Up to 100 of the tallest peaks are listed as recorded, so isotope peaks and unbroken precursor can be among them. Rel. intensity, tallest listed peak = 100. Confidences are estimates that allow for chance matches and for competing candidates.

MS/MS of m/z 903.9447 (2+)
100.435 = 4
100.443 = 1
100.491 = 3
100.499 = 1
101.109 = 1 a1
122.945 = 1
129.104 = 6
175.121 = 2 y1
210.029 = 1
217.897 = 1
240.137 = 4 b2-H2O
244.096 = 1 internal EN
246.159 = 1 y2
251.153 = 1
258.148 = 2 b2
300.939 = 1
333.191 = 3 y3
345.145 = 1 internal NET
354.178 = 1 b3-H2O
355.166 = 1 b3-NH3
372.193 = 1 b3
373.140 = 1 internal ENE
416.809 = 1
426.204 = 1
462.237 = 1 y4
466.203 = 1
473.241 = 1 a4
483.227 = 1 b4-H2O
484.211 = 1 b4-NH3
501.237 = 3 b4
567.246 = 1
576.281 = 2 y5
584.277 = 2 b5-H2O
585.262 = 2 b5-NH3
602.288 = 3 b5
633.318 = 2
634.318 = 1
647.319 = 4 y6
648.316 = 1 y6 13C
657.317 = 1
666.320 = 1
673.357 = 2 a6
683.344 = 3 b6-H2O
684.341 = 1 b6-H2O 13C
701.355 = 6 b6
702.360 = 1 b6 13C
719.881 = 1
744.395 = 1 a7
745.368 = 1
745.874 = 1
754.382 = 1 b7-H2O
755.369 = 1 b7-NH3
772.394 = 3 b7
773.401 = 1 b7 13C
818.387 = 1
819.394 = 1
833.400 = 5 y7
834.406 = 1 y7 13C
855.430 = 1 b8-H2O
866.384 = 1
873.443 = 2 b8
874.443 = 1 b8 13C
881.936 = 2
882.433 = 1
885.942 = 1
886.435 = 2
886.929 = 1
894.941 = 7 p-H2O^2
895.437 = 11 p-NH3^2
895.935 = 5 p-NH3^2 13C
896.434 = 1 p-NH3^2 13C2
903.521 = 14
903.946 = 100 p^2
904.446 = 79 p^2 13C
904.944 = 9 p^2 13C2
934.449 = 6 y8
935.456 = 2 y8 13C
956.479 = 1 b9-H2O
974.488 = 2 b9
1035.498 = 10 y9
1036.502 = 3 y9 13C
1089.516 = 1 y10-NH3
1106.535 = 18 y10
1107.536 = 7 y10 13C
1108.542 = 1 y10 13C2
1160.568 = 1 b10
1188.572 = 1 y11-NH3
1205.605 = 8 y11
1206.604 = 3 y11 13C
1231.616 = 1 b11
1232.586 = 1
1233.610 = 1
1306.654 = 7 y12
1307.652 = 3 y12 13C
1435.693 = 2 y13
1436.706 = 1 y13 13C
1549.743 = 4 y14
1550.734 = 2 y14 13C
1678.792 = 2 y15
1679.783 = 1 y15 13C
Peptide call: KENETVATTWANESAR
Certainty: confident, 99%
Next best: none in contention
Mods: none
Molecular formula: C75H119N23O29
Error: +11.3 ppm
Share of listed intensity explained: 87%
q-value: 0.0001
Neutral mass: 1805.875 Da
Residues the ladder does not order: none

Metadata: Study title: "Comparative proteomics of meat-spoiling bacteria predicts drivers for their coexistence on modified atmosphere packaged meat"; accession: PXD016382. The sample: material: bacterial cells; medium: meat simulation medium; time: exponential growth phase. The proteins underwent trypsin digestion. Instrument = Q Exactive HF-X; fragmentation = HCD.